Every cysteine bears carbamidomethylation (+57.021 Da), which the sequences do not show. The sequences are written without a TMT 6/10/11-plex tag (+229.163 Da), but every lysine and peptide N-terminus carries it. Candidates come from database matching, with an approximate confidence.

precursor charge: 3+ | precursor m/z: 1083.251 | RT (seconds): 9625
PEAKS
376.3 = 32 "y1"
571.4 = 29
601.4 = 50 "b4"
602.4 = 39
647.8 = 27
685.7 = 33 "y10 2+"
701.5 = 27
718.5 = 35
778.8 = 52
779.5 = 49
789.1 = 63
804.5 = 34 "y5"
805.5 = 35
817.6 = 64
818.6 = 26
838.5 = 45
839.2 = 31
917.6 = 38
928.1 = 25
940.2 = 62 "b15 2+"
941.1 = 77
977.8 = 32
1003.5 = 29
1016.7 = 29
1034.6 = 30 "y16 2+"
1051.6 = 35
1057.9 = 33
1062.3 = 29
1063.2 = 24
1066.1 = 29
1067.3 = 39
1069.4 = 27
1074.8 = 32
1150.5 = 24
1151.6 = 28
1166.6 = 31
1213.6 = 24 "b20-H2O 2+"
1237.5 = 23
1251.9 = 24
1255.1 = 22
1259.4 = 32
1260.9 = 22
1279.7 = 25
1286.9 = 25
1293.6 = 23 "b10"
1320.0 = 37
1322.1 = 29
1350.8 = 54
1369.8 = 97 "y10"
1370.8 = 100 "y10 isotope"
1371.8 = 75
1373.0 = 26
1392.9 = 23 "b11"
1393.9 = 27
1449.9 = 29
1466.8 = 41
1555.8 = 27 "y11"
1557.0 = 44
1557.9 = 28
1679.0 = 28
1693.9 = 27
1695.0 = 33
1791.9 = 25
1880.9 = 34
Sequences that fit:
- GNTVPGYDFLVNSVWPQIVQGLEEK, probability 0.90
Intensity explained: 23%
Cleavages seen: 8 of 24
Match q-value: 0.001
From protein: Conserved oligomeric Golgi complex subunit 2 (COG2, Q14746)
Organism: Homo sapiens
Order not fixed by the main ion series: G1-V4, P5-F9, N12-V14, P16-Q20, G21-E24

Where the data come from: The specimen is from Homo sapiens. The peptides result from digestion with trypsin. How were the spectra acquired? On Orbitrap Fusion Lumos, using CID. MS2 resolution: low (0.5 m/z tolerance).